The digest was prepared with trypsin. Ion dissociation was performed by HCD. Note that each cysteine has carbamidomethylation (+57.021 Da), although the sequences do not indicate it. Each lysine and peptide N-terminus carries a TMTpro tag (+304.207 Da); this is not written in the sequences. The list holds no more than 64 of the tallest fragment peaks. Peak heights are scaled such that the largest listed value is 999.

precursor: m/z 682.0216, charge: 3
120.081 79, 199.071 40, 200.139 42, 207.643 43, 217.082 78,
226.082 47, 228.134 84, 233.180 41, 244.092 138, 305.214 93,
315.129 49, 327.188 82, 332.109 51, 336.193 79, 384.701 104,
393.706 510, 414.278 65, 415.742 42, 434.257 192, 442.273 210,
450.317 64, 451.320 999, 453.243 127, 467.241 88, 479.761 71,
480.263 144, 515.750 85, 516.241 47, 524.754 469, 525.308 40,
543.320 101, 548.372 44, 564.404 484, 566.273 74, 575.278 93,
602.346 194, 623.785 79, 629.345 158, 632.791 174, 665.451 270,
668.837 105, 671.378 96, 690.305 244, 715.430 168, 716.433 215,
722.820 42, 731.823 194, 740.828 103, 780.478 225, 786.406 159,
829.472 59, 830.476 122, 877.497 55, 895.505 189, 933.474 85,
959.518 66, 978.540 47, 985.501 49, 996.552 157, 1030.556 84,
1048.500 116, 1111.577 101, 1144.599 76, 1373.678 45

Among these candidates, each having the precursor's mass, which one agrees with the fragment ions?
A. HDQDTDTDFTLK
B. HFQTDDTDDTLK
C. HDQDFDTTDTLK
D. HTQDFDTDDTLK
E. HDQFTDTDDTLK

D.

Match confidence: 99%
Marked peaks:
  451.32 y1
  564.40 y2
  665.45 y3
  780.48 y4
  895.51 y5
  996.55 y6
  1111.58 y7
  1373.68 y9
  442.27 b1
  543.32 b2
  671.38 b3
  336.19 b3++
  786.41 b4
  393.71 b4++
  933.47 b5
  467.24 b5++
  1048.50 b6
  524.75 b6++
  575.28 b7++
  632.79 b8++
  690.31 b9++
  740.83 b10++
  877.50 y5-H2O
  978.54 y6-H2O
  525.31 b2-H2O
  327.19 b3-H2O++
  384.70 b4-H2O++
  515.75 b6-H2O++
  516.24 b6-NH3++
  566.27 b7-H2O++
  623.79 b8-H2O++
  731.82 b10-H2O++
  414.28 a1
  199.07 int DT-H2O
  217.08 int DT
  244.09 int QD
  332.11 int DTD
  120.08 Imm-F
  305.21 tag ion